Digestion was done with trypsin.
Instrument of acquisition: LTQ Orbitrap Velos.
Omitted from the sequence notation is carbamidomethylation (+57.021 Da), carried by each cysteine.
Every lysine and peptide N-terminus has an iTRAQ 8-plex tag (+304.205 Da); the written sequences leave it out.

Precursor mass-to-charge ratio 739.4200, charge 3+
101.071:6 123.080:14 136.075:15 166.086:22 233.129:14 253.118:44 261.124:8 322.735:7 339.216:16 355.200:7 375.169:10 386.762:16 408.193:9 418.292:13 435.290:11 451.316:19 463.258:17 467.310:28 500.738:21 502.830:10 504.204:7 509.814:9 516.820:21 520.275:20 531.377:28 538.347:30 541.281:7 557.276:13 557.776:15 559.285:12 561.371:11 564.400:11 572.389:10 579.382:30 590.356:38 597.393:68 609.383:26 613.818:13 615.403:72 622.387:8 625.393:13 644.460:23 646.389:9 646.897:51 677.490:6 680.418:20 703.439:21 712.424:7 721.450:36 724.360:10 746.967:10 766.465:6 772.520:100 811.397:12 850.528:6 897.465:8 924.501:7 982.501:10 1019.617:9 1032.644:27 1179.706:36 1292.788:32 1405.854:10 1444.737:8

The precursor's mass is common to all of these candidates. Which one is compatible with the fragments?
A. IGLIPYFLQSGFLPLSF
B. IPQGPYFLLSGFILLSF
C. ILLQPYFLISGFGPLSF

Candidate C. Count the b and y ions that match: 4 for A, 3 for B and 16 for C.

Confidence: 90%
Fragment matches:
101.07,Q immonium
136.08,Y immonium
166.09,y1
253.12,y2
408.19,internal-PYF
418.29,b1
463.26,y4
520.28,y5
531.38,b2
644.46,b3
724.36,y7
772.52,b4
811.40,y8
924.50,y9
1032.64,b6
1179.71,b7
1292.79,b8
1405.85,b9
1444.74,y13